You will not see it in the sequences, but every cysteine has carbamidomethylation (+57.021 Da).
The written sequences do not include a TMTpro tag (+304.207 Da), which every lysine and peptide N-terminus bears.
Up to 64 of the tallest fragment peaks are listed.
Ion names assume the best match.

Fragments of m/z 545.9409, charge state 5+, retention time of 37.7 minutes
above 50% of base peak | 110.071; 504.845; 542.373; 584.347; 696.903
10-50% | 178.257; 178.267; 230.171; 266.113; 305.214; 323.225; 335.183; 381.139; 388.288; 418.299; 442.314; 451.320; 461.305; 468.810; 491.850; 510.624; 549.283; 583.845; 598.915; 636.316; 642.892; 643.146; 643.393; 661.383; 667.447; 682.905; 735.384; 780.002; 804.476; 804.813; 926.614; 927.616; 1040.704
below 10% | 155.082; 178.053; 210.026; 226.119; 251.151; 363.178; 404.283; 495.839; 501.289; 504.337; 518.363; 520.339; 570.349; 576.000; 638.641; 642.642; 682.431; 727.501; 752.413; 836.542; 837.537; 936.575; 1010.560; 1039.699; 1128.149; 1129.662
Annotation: y1 451.320, y2^2+ 442.314, y3^2+ 491.850, y4^2+ 542.373, y5^2+ 598.915, y6^2+ 667.447, y9^2+ 780.002, y9^3+ 520.339, b2 549.283, b3 636.316, b4 735.384, b5^2+ 584.347, b7^2+ 661.383, b8^2+ 696.903, b9^3+ 510.624, b13-17^2+ 1129.662, internal-PG 155.082, internal-PGA 226.119, internal-HL 251.151, internal-PGAH 363.178, imm(H) 110.071, cleaved tag 305.214
Plausible peptides:
- EDSVKPGAHLTVKK: near certain
Modifications: only the fixed ones; Theoretical neutral mass: 2724.6644 Da; Mass error: +1.4 ppm; Intensity explained: 50%; Bond coverage: 11 of 13; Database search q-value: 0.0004; Measured neutral mass: 2724.668 Da

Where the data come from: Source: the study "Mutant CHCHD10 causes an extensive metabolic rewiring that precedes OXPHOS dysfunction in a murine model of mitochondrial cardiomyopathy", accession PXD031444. The analysed material came from Mus musculus. Experimental condition: material: heart. Digestion: trypsin. Fragmentation was carried out by HCD, with Orbitrap Fusion Lumos as the instrument.